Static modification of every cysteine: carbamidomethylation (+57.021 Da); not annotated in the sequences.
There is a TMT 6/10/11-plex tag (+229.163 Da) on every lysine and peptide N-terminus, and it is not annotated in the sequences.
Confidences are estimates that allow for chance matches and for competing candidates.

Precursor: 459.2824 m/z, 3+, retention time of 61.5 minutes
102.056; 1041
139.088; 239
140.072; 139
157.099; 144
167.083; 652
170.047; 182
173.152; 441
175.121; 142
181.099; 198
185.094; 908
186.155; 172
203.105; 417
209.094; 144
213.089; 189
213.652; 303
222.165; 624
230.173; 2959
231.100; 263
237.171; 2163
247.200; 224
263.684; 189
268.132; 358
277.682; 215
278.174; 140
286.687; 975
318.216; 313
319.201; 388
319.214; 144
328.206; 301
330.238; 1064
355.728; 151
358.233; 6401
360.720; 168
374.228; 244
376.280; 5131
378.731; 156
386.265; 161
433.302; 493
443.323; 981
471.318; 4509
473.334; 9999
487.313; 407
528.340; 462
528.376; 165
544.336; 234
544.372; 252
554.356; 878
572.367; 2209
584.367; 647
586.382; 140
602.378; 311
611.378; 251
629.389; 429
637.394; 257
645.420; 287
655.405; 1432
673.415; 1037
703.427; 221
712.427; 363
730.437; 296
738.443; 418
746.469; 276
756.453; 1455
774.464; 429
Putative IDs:
1) QITTTEPK, 99%
Elemental formula: C55[13C]8H108N12[15N]2O19 | Monoisotopic mass: 1374.8124 Da | Protein match: Stage IV sporulation protein A (Dhaf_3378, B8G2P6) | Location: 67-74 | Order not shown by the fragments: none
Identified fragments:
* 102.056 = Imm-E
* 185.094 = int. TT-H2O
* 203.105 = int. TT
* 213.089 = int. TE-H2O
* 230.173 = tag ion
* 231.100 = int. TE
* 237.171 = y2^2
* 330.238 = a1
* 358.233 = b1
* 376.280 = y1
* 443.323 = a2
* 471.318 = b2
* 473.334 = y2
* 544.372 = a3
* 554.356 = b3-H2O
* 572.367 = b3
* 584.367 = y3-H2O
* 602.378 = y3
* 645.420 = a4
* 655.405 = b4-H2O
* 673.415 = b4
* 703.427 = y4
* 746.469 = a5
* 756.453 = b5-H2O
* 774.464 = b5

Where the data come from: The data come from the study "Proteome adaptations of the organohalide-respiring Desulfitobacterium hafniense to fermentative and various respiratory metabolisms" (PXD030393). Material from Desulfitobacterium hafniense DCB-2 was analysed. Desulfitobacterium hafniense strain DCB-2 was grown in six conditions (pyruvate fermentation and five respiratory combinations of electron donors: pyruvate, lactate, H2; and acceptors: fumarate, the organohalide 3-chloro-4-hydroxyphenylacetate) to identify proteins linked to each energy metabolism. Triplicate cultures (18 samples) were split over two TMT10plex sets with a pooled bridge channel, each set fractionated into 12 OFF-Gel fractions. Conditions of this sample: strain: DCB-2; material: cells; extract: OFF-Gel peptide fraction; fraction: 07. The protein sample was treated with trypsin for digestion. MS instrument: Orbitrap Fusion Lumos | fragmentation: HCD.